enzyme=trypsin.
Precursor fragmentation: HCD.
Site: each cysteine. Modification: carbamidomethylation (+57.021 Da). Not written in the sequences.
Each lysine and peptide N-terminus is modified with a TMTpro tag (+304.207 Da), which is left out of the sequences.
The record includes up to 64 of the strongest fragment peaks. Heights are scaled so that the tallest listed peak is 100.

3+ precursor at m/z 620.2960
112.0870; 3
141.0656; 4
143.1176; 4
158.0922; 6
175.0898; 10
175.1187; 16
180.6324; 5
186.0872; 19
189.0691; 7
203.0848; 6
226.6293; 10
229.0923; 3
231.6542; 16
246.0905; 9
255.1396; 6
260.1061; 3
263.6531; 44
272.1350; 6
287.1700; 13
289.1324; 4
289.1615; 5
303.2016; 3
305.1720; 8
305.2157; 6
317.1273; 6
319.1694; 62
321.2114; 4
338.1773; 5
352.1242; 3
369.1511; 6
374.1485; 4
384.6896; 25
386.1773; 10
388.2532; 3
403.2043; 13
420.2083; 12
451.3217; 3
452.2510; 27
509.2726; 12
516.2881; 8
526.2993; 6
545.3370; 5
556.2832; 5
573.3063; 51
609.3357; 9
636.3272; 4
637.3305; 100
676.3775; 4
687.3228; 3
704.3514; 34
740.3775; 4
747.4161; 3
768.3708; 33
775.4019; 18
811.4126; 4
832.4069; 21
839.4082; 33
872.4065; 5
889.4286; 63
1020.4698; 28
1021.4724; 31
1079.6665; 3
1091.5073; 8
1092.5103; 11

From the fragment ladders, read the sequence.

In neutral form, the 3+ precursor at m/z 620.2960 has a mass of 1857.866 Da.

The y ions, taken from the C-terminus, build up from water plus a proton (19.018):
y1 175.1187: +156.1009 = R
y2 289.1615: +114.0428 = N
y3 403.2043: +114.0428 = N
y4 516.2881: +113.0838 = L/I
y5 573.3063: +57.0182 = G
y6 704.3514: +131.0451 = M
y? 832.4069: +128.0555 = maybe Q, or A + G; order not shown
y? 889.4286: +57.0217 = G
y? 1020.4698: +131.0412 = M
y? 1091.5073: +71.0375 = A
Mass difference, last y ion to MH+: 767.37 = a stretch that the mass alone does not identify

b series read N-terminus first; origin at a proton (1.007):
b1 452.2510: +451.2437 = M(+15.99) with the terminal +304.21
b2 509.2726: +57.0216 = G
b3 637.3305: +128.0579 = Q
b4 768.3708: +131.0403 = M
b5 839.4082: +71.0374 = A

So far the sequence reads M(+15.99)GQMAMG<gap 128.0555>MGLNNR, with masses in place of the unread parts. Any L could be I.

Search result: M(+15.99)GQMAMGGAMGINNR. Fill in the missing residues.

- GA: calculated 128.059, observed 128.0555
Its calculated mass is 1857.864 Da, and the precursor gives 1857.866.

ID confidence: confident
Peak assignments:
112.0870,imm. R-NH3
158.0922,y1-NH3
175.0898,int(MA-CO)
175.1187,y1
186.0872,int(GQ)
189.0691,int(MG)
203.0848,int(MA)
229.0923,int(NN)
246.0905,int(MGG)
260.1061,int(QM)
272.1350,y2-NH3
289.1615,y2
305.2157,whole tag
317.1273,int(GQM)
386.1773,y3-NH3
403.2043,y3
452.2510,b1
509.2726,b2
516.2881,y4
556.2832,y5-NH3
573.3063,y5
609.3357,a3
637.3305,b3
687.3228,y6-NH3
704.3514,y6
740.3775,a4
768.3708,b4
811.4126,a5
832.4069,y8
839.4082,b5
872.4065,y9-NH3
889.4286,y9
1020.4698,y10
1021.4724,y10 M+1
1091.5073,y11
1092.5103,y11 M+1